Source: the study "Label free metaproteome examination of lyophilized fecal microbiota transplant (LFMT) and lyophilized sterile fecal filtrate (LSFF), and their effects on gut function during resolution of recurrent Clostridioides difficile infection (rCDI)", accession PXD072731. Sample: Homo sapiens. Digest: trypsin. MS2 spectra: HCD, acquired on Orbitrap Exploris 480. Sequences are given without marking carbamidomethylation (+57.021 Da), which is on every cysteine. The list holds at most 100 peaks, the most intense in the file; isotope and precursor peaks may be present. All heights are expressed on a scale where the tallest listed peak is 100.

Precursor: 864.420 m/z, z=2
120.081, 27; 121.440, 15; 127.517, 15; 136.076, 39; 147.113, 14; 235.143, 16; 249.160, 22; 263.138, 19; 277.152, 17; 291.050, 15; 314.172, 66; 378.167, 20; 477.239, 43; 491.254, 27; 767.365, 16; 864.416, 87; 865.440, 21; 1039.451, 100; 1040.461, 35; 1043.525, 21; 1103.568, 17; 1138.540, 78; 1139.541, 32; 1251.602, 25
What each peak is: 147.113: y1 +K, 1039.451: y9, 1138.540: y10 +V, 1251.602: y11 +I, 314.172: b3 +VDV, 477.239: b4 +Y, 235.143: int VY-CO, 249.160: int YI-CO, 263.138: int VY, 277.152: int YI, 378.167: int DVY, 491.254: int DVYI, 120.081: imm F, 136.076: imm Y, 1040.461: y9 M+1, 1139.541: y10 M+1
Proposed sequence: VDVYIVGTDDDFIEK, probability 90%
Modified residues: none
Share of listed intensity explained: 74%
Bond coverage: 5 of 14
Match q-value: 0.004
Observed mass: 1726.825 Da